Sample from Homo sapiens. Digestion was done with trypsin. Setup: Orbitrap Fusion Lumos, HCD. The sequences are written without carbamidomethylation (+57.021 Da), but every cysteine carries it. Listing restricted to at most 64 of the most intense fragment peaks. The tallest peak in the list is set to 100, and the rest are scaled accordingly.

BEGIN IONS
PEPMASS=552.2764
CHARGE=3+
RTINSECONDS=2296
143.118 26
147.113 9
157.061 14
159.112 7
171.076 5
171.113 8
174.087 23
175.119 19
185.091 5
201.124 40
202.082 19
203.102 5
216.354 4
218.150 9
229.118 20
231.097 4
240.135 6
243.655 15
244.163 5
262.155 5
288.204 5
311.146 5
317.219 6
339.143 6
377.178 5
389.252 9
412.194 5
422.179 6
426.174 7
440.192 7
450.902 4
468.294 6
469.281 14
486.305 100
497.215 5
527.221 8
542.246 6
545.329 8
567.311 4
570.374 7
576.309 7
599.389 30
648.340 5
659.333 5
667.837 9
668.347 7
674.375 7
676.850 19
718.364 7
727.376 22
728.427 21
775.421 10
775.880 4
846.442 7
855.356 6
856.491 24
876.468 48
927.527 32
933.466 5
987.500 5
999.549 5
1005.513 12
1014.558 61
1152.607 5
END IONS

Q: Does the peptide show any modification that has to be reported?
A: Modifications to report: none.

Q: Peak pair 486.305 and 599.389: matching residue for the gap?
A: The two peaks differ by 113.084; this matches leucine or isoleucine (L/I), residue mass 113.084.

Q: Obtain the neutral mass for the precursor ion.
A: Evaluating 3 × (m/z − 1.00728) gives 1653.807 Da.

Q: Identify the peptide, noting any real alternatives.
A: NSTGSGHSAQELPTIR
P(correct): 0.99
Other contenders: n/a

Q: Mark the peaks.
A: 486.305 y4, 1014.558 y9, 927.527 y8, 599.389 y5, 856.491 y7, 174.087 a2, 727.376 y14 2+, 728.427 y6, 676.850 y13 2+, 202.082 b2, 175.119 y1, 243.655 y4 2+, 469.281 y4-NH3, 667.837 y13-H2O 2+, 389.252 y3, 576.309 y10 2+, 668.347 y13-NH3 2+, 718.364 y14-H2O 2+, 339.143 int(GSGH), 468.294 y4-H2O, 288.204 y2, 648.340 y12 2+, 567.311 y10-H2O 2+

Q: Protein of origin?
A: Unconventional prefoldin RPB5 interactor 1 (URI1, O94763), residues 371 to 386.